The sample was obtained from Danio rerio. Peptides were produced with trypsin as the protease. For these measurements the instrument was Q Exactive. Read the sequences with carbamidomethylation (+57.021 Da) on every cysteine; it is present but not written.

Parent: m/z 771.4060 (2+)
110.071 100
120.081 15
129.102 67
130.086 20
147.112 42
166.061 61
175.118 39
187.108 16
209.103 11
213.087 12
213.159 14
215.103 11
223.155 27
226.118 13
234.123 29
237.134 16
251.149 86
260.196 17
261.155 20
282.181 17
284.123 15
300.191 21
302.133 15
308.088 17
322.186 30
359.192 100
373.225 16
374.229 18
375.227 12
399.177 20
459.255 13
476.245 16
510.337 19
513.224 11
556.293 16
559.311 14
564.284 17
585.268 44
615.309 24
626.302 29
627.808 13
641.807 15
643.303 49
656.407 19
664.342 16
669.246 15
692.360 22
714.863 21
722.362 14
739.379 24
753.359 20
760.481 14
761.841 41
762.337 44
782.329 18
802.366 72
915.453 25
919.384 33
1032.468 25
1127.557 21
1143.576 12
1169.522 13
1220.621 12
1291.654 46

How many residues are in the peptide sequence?
Peptide length = 13 residues.

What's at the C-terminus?
Lysine [K].

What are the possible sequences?
IHAESEDHIHILK, confident, 99%

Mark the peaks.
{"imm. H": 110.071, "y_1-H2O": 129.102, "y_1-NH3": 130.086, "y_1": 147.112, "a_2": 223.155, "b_2": 251.149, "y_2": 260.196, "b_3": 322.186, "y_4": 510.337, "b_10++": 585.268, "b_11++": 641.807, "y_12++": 714.863, "y_6": 760.481, "b_7": 782.329, "b_8": 919.384, "b_9": 1032.468, "b_10": 1169.522, "y_10": 1220.621, "y_11": 1291.654}

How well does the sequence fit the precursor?
Calculated m/z: 771.4072; error: -1.5 ppm.

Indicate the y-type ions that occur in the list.
y1, y2, y4, y6, y10, y11 and y12.

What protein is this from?
Carboxypeptidase A4 (cpa4, Q6GMH9), residues 28 to 40.